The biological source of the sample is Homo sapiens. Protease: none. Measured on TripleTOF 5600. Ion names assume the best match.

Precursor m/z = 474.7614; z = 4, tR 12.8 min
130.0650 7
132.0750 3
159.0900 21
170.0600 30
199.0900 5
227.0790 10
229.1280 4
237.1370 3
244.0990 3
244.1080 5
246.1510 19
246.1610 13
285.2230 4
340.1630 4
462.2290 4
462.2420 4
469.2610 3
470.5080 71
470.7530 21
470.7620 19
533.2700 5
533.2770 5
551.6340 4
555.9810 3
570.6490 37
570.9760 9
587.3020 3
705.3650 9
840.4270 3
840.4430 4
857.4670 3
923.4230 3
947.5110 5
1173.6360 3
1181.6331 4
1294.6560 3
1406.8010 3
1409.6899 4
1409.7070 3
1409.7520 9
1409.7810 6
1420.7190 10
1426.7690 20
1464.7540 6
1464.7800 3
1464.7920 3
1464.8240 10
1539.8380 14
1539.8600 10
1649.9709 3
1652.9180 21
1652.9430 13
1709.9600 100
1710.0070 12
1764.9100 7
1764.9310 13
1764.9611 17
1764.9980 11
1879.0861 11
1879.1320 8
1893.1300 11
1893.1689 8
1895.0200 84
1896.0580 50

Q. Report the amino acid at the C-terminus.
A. R, arginine.

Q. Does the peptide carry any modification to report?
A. No.

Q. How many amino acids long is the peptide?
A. A total of 17 residues.

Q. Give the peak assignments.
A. [(159.0900, "immonium W"), (229.1280, "y2-NH3"), (244.1080, "b2"), (462.2290, "y4"), (470.5080, "precursor-NH3 4+"), (470.7530, "y9-H2O 2+"), (470.7620, "precursor-NH3 4+ 13C"), (533.2700, "y5"), (551.6340, "y15 3+"), (570.6490, "y16 3+"), (587.3020, "y11 2+"), (705.3650, "y13-NH3 2+"), (840.4270, "y8-NH3"), (857.4670, "y8"), (1409.7070, "y13-NH3"), (1426.7690, "y13"), (1539.8380, "y14"), (1652.9180, "y15"), (1709.9600, "y16")]

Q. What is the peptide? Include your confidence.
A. WGLLPRTNTPARASEAR
P(correct): 99%

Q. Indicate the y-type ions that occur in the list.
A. y4, y5, y8, y11, y13, y14, y15 and y16.

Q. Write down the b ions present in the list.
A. b2.

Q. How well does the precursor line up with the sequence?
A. Calculated m/z 474.7604 implies an error of +2.1 ppm.

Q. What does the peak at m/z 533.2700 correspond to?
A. The signal at m/z 533.2700 is annotated y5: the last 5 residues (ASEAR), charge 1+.